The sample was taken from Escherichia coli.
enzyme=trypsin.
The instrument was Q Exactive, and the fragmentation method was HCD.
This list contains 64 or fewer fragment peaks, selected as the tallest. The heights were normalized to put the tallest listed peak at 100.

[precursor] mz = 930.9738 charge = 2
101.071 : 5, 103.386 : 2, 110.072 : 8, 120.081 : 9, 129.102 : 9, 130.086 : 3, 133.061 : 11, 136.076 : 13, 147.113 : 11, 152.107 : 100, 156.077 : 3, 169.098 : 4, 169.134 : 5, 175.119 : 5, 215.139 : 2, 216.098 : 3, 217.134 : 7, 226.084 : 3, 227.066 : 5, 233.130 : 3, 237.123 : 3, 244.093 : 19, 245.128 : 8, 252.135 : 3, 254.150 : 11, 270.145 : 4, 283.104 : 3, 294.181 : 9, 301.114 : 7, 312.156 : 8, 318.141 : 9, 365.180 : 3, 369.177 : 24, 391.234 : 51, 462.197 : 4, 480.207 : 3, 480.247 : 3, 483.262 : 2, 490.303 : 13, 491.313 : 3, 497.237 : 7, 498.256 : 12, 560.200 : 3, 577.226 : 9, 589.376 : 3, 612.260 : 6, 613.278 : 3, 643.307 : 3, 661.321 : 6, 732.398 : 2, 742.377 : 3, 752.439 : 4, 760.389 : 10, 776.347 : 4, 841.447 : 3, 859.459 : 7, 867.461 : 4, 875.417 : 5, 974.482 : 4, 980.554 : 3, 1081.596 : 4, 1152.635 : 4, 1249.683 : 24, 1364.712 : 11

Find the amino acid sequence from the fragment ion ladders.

A precursor at m/z 930.9738 with charge 2+ means a neutral mass of 1859.933 Da.

The y-ion series, read from the C-terminus, with a start of 19.018 (water plus a proton):
y1 147.113: +128.095 = K
y2 294.181: +147.068 = F
y3 391.234: +97.053 = P
y4 490.303: +99.069 = V
y5 589.376: +99.073 = V
y6 752.439: +163.063 = Y
y7 867.461: +115.022 = D
y8 980.554: +113.093 = L/I
y9 1081.596: +101.042 = T
y10 1152.635: +71.039 = A
y11 1249.683: +97.048 = P
y12 1364.712: +115.029 = D
Intact peptide (MH+) less the final y ion: 496.23 = an open gap

b series, N-terminal residue first, counted from a proton (1.007):
b2 244.093: +243.086 = a mass that would fit D + Q, or E + N, or G + W
b3 301.114: +57.021 = G
b 497.237: +196.123 = a mass that would fit P + V
b 612.260: +115.023 = D

Combined: (243.086 Da)G(196.123 Da)DPATLDYVVPFK. These steps give only the mass of each gap. Mass does not tell L from I, so L stands for either.

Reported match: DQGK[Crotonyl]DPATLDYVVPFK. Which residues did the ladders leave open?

243.086 Da is DQ, whose residues add up to 243.086.
196.123 Da is K[Crotonyl], whose residues add up to 196.121.
Its calculated mass is 1859.931 Da, and the precursor gives 1859.933.

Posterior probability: 99%
Peak identities:
m/z 101.071: imm(Q)
m/z 120.081: imm(F)
m/z 129.102: y(1)-H2O
m/z 130.086: y(1)-NH3
m/z 136.076: imm(Y)
m/z 147.113: y(1)
m/z 169.098: internal PA
m/z 215.139: internal TL
m/z 216.098: a(2)
m/z 217.134: internal PF-CO
m/z 226.084: b(2)-H2O
m/z 227.066: b(2)-NH3
m/z 244.093: b(2)
m/z 245.128: internal PF
m/z 252.135: internal PAT-H2O
m/z 254.150: internal GK[Crotonyl]
m/z 270.145: internal PAT
m/z 283.104: b(3)-H2O
m/z 294.181: y(2)
m/z 301.114: b(3)
m/z 312.156: internal K[Crotonyl]D
m/z 369.177: internal GK[Crotonyl]D
m/z 391.234: y(3)
m/z 480.207: b(4)-NH3
m/z 480.247: internal K[Crotonyl]DPA
m/z 490.303: y(4)
m/z 497.237: b(4)
m/z 498.256: internal PATLD
m/z 589.376: y(5)
m/z 612.260: b(5)
m/z 661.321: internal PATLDY
m/z 752.439: y(6)
m/z 867.461: y(7)
m/z 980.554: y(8)
m/z 1081.596: y(9)
m/z 1152.635: y(10)
m/z 1249.683: y(11)
m/z 1364.712: y(12)